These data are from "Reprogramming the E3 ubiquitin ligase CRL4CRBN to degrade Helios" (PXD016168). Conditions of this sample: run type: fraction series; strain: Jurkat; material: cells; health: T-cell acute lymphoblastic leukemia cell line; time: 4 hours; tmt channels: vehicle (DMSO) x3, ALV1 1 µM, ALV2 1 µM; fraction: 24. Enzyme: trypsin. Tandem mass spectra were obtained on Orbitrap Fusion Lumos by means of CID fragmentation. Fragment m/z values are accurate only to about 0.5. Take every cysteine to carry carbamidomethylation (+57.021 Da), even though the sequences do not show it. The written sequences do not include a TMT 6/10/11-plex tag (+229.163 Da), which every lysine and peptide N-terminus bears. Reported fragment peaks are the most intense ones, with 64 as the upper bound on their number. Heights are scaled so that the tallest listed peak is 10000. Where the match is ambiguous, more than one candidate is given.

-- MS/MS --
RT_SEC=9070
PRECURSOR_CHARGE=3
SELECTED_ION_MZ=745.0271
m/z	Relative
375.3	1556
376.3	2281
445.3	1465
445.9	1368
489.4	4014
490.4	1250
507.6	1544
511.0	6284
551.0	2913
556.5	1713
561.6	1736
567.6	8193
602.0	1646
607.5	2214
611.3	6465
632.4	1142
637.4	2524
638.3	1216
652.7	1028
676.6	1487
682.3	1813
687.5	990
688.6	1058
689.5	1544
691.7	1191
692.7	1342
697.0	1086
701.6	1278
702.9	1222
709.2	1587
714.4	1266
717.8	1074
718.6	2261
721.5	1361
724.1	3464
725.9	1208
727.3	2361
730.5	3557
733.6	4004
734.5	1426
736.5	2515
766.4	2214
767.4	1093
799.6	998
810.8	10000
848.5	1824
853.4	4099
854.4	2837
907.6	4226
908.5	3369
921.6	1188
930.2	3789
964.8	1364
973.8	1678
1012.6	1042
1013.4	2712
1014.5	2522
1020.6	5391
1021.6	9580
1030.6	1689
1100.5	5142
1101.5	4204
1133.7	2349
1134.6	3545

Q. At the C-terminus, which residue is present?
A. The residue is arginine (R).

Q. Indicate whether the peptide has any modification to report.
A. Yes, namely oxidation on M15.

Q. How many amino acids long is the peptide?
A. It has 18 residues.

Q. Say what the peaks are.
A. 567.6 is b9++, 1020.6 is b8+, 1100.5 is y9+, 907.6 is b7+, 1101.5 is y9+ 13C, 853.4 is y7+, 930.2 is b15++, 551.0 is y9++, 854.4 is y7+ 13C, 1013.4 is y8+, 637.4 is y5+, 1133.7 is b9+, 607.5 is y10++, 766.4 is y6+, 561.6 is b3+, 973.8 is b16++, 602.0 is b10-H2O++, 375.3 is y3+, 676.6 is b4+, 692.7 is y12++, 638.3 is y5+ 13C, 767.4 is y6+ 13C

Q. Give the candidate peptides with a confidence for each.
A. FLADSSGLLSCSEDM[+15.9949]SIR, high

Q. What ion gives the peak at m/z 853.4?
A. Ion: y7+. m/z: 853.4. Corresponds to the last 7 residues (SEDMSIR), charge 1+.

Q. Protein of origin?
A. TAF5-like RNA polymerase II p300/CBP-associated factor-associated factor 65 kDa subunit 5L (TAF5L, O75529), residues 350 to 367.

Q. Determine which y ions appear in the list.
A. y3, y5, y6, y7, y8, y9, y10 and y12.